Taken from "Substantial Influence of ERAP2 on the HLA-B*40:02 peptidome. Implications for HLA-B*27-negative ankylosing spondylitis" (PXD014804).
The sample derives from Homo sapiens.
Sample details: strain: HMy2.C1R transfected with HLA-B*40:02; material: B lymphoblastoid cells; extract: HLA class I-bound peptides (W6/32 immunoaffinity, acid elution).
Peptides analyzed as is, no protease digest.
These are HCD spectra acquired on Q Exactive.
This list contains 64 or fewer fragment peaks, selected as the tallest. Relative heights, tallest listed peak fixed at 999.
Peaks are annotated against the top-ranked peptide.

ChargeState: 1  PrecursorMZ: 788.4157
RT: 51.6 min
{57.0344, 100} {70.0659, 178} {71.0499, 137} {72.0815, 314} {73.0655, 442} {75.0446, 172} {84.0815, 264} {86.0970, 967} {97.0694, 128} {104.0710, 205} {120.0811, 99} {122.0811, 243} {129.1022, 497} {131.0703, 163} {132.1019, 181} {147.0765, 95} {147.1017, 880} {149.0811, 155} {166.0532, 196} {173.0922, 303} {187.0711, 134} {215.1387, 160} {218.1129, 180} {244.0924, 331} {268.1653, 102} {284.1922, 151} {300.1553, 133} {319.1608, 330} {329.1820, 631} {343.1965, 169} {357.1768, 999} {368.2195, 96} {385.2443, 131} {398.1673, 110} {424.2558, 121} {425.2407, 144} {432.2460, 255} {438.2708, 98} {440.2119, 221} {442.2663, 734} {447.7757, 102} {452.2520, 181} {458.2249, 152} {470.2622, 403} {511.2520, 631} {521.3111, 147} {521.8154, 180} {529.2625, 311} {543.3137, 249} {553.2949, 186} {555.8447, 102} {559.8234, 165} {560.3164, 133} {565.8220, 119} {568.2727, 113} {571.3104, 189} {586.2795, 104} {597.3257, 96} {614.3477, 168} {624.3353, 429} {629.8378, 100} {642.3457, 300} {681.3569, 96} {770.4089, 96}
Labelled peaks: 147.0765 y2; 218.1129 y3; 319.1608 y4; 432.2460 y5; 187.0711 b2; 244.0924 b3; 357.1768 b4; 470.2622 b5; 571.3104 b6; 642.3457 b7; 452.2520 b5-H2O; 553.2949 b6-H2O; 624.3353 b7-H2O; 681.3569 b8-H2O; 329.1820 a4; 442.2663 a5; 543.3137 a6; 614.3477 a7; 770.4089 prec-H2O; 300.1553 internal-EGL; 343.1965 internal-ITAG; 385.2443 internal-GLIT; 86.0970 immonium L/I
Proposed peptide: GEGLITAGA
Confidence: 99%
Other candidates: -
Mass error: +1.1 ppm | Backbone bonds with an ion: 6 of 8 | Protein: Ran GTPase-activating protein 1 (RANGAP1, P46060) | Species: Homo sapiens | Precursor neutral mass: 787.408 Da | Residues whose order the peaks leave open: G1-E2, G8-A9